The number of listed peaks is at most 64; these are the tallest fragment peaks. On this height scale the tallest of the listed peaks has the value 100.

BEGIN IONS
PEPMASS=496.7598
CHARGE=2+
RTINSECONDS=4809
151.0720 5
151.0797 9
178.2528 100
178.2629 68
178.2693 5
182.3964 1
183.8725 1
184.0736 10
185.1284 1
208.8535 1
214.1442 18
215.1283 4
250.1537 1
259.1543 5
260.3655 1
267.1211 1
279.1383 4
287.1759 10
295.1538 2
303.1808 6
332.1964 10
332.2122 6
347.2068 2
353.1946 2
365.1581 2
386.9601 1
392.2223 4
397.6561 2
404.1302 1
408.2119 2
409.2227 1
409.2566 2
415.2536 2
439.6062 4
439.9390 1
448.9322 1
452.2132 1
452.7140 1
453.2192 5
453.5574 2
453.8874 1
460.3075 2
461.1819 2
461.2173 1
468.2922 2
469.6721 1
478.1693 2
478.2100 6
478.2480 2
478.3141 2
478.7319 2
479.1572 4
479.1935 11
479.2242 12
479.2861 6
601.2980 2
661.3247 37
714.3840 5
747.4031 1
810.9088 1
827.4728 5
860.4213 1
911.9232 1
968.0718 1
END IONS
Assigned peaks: 661.32 -> y6, 332.20 -> b3, 827.47 -> b8, 714.38 -> b7, 392.22 -> y3, 279.14 -> y2, 601.30 -> b6, 185.13 -> b2
Potential peptides:
#1 IAFPGDILM[Oxidation]: very strong, 99%
PTMs: oxidation on M9 | Molecular formula: C46H73N9O13S | Mass error: +0.2 ppm | Bond coverage: 5 of 8 | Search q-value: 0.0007 | Protein match: Excitatory amino acid transporter 2 (SLC1A2, P43004) | Position in protein: 78-86 | Taxon: Homo sapiens | Precursor neutral mass: 991.505 Da | Residues the ladder does not order: I1-A2, P4-D6

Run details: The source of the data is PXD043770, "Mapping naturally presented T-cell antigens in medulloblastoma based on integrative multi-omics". The sample was sourced from Homo sapiens. Experimental condition: material: brain tumor tissue; clinical group: medulloblastoma; extract: HLA class I immunoprecipitation (W6/32). The experiment did not involve protease digestion of the sample. Instrument and fragmentation method: Orbitrap Fusion Lumos, CID.